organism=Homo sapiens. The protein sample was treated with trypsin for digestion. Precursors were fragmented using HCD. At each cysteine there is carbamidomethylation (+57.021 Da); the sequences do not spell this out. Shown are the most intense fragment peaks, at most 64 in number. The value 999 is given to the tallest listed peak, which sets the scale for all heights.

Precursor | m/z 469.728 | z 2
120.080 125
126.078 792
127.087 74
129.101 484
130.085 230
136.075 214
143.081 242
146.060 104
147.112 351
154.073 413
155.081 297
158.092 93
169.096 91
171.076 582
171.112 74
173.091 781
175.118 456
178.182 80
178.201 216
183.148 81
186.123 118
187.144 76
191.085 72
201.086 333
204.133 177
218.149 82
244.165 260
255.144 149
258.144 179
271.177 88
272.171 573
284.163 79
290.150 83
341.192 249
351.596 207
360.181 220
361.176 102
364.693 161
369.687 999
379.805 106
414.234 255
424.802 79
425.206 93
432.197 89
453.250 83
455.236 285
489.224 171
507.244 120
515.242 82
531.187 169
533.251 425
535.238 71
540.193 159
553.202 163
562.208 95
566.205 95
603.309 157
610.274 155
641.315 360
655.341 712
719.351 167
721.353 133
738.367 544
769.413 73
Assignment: AEPWNHGK (99%)
Formula: C42H59N13O12
Matched intensity: 35%
Backbone bonds with an ion: 6 of 7
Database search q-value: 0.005
Taxon: Homo sapiens
Measured neutral mass: 937.441 Da
Stretches of unproven order: A1-E2
Matched peaks:
369.687: y6(2+)
173.091: a2
738.367: y6
129.101: y1-H2O
641.315: y5
147.112: y1
201.086: b2
455.236: y4
341.192: y3
130.085: y1-NH3
204.133: y2
186.123: y2-H2O
361.176: y6-NH3(2+)
425.206: y7-H2O(2+)
535.238: int. PWNH